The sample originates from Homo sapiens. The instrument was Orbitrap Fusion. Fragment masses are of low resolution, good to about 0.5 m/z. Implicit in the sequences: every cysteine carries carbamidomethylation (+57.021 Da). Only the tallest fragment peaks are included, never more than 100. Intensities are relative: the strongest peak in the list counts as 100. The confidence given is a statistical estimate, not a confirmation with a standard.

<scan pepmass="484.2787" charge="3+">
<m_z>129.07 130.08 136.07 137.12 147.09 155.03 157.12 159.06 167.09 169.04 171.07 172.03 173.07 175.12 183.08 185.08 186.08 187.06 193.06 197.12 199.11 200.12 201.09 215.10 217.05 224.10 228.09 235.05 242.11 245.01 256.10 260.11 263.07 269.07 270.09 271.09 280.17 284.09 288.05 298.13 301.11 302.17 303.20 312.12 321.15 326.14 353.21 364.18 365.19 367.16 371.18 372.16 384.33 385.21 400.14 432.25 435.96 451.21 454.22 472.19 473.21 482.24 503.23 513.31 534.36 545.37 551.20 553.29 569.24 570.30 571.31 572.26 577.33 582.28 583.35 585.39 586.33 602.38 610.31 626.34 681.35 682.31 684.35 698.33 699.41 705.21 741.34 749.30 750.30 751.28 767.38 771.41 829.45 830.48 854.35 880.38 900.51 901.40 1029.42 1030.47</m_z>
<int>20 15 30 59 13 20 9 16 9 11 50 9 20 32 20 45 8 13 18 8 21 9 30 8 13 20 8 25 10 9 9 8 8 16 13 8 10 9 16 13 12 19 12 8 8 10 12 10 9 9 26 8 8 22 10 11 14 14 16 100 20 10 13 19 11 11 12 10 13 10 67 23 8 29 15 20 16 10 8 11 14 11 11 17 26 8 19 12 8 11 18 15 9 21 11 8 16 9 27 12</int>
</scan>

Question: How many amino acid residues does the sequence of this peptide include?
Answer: The peptide has 13 residues.

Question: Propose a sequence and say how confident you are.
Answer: VVSK(+8.01)EESIVSSLR(+10.01)
How sure: 99%

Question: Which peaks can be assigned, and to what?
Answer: y1 (185.08), y2 (298.13), y3 (385.21), y4 (472.19), y5 (571.31), y6 (684.35), y7 (771.41), y8 (900.51), y9 (1029.42), b2 (199.11), b5 (551.20), b7 (767.38), b7 2+ (384.33), b8 (880.38), b11 2+ (577.33), y1-H2O (167.09), y2-H2O (280.17), y3-H2O (367.16), y4-H2O (454.22), y5-H2O (553.29), a2 (171.07), y4 iso1 (473.21), y5 iso1 (572.26), y8 iso1 (901.40), y9 iso1 (1030.47)

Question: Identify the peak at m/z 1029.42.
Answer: m/z 1029.42, ion y9, the last 9 residues (EESIVSSLR), charge 1+.

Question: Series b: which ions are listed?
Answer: b2, b5, b7, b8 and b11.